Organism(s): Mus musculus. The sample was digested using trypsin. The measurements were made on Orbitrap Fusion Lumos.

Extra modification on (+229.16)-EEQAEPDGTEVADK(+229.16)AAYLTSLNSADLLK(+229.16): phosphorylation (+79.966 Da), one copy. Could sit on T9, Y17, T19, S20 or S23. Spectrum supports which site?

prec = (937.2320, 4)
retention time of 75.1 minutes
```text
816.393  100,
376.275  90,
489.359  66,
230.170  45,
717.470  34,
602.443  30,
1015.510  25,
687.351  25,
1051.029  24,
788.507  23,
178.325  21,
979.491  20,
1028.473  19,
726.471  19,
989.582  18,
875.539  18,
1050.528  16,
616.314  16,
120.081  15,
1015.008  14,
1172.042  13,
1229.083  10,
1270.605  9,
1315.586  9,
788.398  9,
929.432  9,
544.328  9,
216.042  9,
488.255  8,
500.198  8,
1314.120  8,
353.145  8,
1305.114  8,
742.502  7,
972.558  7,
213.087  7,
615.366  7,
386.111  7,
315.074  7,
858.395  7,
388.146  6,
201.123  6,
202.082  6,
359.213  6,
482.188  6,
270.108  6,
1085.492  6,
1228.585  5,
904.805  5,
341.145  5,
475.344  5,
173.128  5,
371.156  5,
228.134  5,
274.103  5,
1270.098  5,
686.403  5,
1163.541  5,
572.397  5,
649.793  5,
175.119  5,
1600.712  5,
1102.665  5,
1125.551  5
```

b17^2 at 1172.042 and b18^2 at 1228.585: consistent with Y17, not with T19. The modification must be on Y17, not on S20, to fit b17^2 at 1172.042 and b18^2 at 1228.585. With the modification on Y17 there is a fit to y6 at 875.539, y7 at 989.582 and b17^2 at 1172.042; with it on S23 there is not. The location is Y17: (+229.16)-EEQAEPDGTEVADK(+229.16)AAY(+79.97)LTSLNSADLLK(+229.16).

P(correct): 90%
Peaks accounted for: 376.275 y1, 489.359 y2, 602.443 y3, 717.470 y4, 788.507 y5, 875.539 y6, 989.582 y7, 1102.665 y8, 359.213 b1, 488.255 b2, 616.314 b3, 687.351 b4, 816.393 b5, 1028.473 b7, 1085.492 b8, 1315.586 b10, 1600.712 b13, 979.491 b14^2, 1015.008 b15^2, 1050.528 b16^2, 1172.042 b17^2, 1228.585 b18^2, 972.558 y7-NH3, 1270.098 b19-H2O^2, 1270.605 b19-NH3^2, 1314.120 b20-NH3^2, 788.398 a5, 173.128 int. SL-CO, 201.123 int. SL, 202.082 int. NS, 213.087 int. PD, 228.134 int. LN, 270.108 int. PDG, 274.103 int. DGT, 315.074 int. AY(+79.97), 371.156 int. PDGT, 386.111 int. AAY(+79.97), 388.146 int. NSAD, 500.198 int. PDGTE, 544.328 int. ADK(+229.16), 615.366 int. ADK(+229.16)A, 216.042 immonium Y(ph), 230.170 intact tag, 1015.510 b15^2 iso1, 1051.029 b16^2 iso1, 1229.083 b18^2 iso1